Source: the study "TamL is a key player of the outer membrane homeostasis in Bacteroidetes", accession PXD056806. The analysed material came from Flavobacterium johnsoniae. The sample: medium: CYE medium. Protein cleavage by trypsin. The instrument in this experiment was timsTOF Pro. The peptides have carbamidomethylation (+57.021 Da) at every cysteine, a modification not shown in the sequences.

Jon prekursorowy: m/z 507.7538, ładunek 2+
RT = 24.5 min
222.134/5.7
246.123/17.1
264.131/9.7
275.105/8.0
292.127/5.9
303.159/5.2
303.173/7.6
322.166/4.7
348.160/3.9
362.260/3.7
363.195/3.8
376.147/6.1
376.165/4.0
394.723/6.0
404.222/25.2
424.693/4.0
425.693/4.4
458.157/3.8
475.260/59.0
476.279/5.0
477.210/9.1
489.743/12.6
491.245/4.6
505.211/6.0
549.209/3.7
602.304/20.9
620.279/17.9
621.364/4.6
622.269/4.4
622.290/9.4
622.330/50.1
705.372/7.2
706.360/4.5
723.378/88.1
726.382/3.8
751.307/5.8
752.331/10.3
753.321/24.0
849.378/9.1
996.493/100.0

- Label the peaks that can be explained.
  a2: 264.13
b2-NH3: 275.11
b2: 292.13
y6-NH3(2+): 303.16
y3: 303.17
b3-NH3: 376.15
y4: 404.22
y5: 475.26
y6: 622.33
y7-H2O: 705.37
y7-NH3: 706.36
y7: 723.38
b7-NH3: 752.33

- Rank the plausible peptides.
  {"QYTFATGAR": "99%"}